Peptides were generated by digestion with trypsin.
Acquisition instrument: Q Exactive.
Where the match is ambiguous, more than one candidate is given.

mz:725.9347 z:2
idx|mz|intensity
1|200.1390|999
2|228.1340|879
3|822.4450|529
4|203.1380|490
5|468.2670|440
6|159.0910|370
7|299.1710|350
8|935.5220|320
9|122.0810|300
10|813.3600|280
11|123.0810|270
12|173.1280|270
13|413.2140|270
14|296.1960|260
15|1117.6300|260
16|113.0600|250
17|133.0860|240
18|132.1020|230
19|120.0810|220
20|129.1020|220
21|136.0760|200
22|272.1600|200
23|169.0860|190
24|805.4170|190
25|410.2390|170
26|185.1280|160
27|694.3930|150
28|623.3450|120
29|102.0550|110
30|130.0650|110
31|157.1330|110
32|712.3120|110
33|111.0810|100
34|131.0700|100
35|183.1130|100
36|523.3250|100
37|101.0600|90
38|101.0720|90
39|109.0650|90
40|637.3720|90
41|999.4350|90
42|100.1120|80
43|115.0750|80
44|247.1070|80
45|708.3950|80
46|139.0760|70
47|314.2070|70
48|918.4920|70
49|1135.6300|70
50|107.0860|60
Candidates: {"NIANPIAQILSLAL": 0.99}
Mods: none
Elemental formula: C66H115N17O19
Share of listed intensity explained: 55%
Cleavages seen: 10 of 13
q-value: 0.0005
Peptide ends: one end was not made by the enzyme
Order taken from the database: N1-I2, P5-I6, L10-S11
Ions assigned:
| m/z | ion |
|---|---|
| 200.1390 | a2 |
| 228.1340 | b2 |
| 822.4450 | b8 |
| 203.1380 | y2 |
| 299.1710 | b3 |
| 935.5220 | b9 |
| 413.2140 | b4 |
| 296.1960 | int. ILS-H2O |
| 1117.6300 | b11-H2O |
| 132.1020 | y1 |
| 272.1600 | int. SLA |
| 805.4170 | b8-NH3 |
| 410.2390 | int. PIAQ |
| 185.1280 | y2-H2O |
| 694.3930 | b7 |
| 623.3450 | b6 |
| 523.3250 | int. PIAQI |
| 101.0720 | imm Q |
| 314.2070 | int. ILS |
| 918.4920 | b9-NH3 |
| 1135.6300 | b11 |